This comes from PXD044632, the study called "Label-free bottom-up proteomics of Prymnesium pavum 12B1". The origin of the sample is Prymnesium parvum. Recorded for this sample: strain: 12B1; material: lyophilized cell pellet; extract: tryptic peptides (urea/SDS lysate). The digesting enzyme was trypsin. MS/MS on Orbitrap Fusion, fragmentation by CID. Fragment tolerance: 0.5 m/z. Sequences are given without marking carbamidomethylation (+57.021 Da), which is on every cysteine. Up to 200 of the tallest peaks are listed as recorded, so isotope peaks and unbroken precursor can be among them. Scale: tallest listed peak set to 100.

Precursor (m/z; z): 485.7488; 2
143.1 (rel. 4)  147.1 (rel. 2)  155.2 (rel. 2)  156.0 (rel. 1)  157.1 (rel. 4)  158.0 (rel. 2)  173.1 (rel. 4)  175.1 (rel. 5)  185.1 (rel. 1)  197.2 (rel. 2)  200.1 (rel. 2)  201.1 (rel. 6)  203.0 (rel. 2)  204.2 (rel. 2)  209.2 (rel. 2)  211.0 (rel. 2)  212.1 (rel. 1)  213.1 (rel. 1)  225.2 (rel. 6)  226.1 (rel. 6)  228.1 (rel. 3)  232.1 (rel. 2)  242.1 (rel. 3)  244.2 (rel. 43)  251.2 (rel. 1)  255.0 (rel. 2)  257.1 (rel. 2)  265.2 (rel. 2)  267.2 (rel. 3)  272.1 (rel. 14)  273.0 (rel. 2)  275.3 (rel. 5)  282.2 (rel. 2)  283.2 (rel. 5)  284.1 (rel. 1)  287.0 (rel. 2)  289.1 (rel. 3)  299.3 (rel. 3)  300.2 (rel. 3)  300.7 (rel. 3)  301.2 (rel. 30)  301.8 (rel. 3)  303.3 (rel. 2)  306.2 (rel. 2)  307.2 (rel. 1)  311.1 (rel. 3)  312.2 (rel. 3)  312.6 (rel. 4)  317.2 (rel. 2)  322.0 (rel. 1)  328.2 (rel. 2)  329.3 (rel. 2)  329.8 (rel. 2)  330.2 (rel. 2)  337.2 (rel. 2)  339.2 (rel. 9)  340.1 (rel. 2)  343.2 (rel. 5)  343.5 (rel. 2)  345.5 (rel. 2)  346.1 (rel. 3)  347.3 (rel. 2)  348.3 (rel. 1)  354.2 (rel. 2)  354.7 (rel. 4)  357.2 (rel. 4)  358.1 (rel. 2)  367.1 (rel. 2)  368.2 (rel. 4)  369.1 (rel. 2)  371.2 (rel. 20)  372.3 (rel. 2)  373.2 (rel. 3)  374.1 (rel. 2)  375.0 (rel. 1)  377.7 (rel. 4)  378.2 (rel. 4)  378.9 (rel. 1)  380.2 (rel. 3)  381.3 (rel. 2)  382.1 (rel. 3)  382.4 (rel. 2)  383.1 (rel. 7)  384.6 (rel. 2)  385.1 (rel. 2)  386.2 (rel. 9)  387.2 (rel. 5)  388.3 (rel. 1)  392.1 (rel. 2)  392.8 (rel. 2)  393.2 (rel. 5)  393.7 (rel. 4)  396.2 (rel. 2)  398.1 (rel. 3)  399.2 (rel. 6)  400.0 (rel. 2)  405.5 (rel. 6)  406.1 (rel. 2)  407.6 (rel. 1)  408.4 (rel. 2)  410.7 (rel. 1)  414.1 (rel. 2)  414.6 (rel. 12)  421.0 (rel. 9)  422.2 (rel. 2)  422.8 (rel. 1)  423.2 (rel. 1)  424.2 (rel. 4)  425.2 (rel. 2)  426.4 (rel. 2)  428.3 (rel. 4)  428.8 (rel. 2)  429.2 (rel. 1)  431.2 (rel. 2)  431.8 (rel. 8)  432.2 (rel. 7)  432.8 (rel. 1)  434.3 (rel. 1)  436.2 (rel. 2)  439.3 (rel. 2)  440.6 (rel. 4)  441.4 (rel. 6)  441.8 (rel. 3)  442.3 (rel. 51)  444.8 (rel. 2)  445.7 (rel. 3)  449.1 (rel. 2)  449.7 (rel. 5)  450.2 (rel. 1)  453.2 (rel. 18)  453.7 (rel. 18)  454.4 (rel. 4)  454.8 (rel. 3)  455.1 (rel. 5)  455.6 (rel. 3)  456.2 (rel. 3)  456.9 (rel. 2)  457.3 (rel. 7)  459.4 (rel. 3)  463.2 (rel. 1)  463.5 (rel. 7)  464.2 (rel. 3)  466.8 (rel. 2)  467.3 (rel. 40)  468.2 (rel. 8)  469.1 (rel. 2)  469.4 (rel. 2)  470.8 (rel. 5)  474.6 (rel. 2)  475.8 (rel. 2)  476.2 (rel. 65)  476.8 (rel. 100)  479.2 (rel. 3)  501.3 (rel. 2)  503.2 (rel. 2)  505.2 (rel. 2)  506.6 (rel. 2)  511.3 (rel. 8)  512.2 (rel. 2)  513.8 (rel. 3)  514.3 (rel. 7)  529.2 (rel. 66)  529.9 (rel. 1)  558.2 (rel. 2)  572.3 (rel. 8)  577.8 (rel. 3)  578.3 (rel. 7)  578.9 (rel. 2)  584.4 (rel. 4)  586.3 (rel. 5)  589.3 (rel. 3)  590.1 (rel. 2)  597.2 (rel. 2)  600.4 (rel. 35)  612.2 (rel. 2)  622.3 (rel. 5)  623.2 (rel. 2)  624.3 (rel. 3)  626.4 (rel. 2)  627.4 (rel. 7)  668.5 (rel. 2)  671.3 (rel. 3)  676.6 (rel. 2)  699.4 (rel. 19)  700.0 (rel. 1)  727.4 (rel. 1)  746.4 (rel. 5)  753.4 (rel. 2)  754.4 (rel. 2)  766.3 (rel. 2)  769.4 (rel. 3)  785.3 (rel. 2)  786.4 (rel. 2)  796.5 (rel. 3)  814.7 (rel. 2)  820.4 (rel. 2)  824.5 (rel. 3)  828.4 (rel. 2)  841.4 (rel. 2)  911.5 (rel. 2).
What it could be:
1. AAEVAPEQR - very high
PTMs: none
Bond coverage: 6 of 8
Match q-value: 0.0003
Protein match: Auxin transport protein BIG (AB1Y20_008718, A0AB34IRA4)
Residues: 2941-2949
Observed mass: 969.483 Da
Assignments:
| m/z | ion |
|---|---|
| 143.1 | b2 |
| 175.1 | y1 |
| 244.2 | a3 |
| 272.1 | b3 |
| 371.2 | b4 |
| 372.3 | b4+i |
| 414.6 | y7²⁺ |
| 424.2 | b5-H2O |
| 432.2 | y3 |
| 442.3 | b5 |
| 476.8 | prec-H2O²⁺ |
| 511.3 | y4-H2O or a6 |
| 529.2 | y4 |
| 600.4 | y5 |
| 699.4 | y6 |
| 796.5 | b8 |